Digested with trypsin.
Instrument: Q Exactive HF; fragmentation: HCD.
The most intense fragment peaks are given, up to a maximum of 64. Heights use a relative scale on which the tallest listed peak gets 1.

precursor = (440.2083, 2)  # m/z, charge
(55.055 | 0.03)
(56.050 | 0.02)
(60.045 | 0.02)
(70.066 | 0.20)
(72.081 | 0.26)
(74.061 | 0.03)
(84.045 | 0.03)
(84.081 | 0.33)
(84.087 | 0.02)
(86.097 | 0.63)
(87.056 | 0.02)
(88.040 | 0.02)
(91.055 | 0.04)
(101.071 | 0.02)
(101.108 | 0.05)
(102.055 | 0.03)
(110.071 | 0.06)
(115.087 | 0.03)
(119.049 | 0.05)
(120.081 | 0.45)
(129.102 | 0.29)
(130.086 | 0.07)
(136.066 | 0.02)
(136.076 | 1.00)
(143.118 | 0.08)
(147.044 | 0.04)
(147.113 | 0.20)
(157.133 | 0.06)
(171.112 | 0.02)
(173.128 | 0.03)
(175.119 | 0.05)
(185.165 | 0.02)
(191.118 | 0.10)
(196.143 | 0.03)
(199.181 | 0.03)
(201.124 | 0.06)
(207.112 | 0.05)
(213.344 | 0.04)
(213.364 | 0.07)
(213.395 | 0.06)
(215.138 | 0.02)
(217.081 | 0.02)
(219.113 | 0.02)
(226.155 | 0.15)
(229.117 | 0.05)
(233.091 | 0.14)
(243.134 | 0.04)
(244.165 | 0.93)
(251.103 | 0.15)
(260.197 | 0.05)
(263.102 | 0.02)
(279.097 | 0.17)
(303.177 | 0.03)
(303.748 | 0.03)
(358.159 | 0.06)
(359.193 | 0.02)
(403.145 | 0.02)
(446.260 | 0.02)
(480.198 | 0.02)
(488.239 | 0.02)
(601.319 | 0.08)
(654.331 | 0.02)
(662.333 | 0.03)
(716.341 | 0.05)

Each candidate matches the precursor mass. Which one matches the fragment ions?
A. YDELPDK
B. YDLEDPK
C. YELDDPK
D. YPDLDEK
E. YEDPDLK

(B)
The b and y ions that match come to 5 for A, 7 for B, 4 for C, 2 for D and 3 for E.

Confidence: very high, 99%
Labelled peaks:
136.076 → Imm-Y
244.165 → y2
86.097 → Imm-L/I
84.081 → Imm-K-NH3
129.102 → y1-H2O
70.066 → Imm-P
147.113 → y1
279.097 → b2
251.103 → a2
226.155 → y2-H2O
601.319 → y5
130.086 → y1-NH3
358.159 → internal DLE
201.124 → internal DL-CO
101.108 → Imm-K
716.341 → y6
229.117 → internal DL
243.134 → internal LE
84.045 → Imm-E-H2O
102.055 → Imm-E
359.193 → y3
215.138 → internal LE-CO
488.239 → y4
88.040 → Imm-D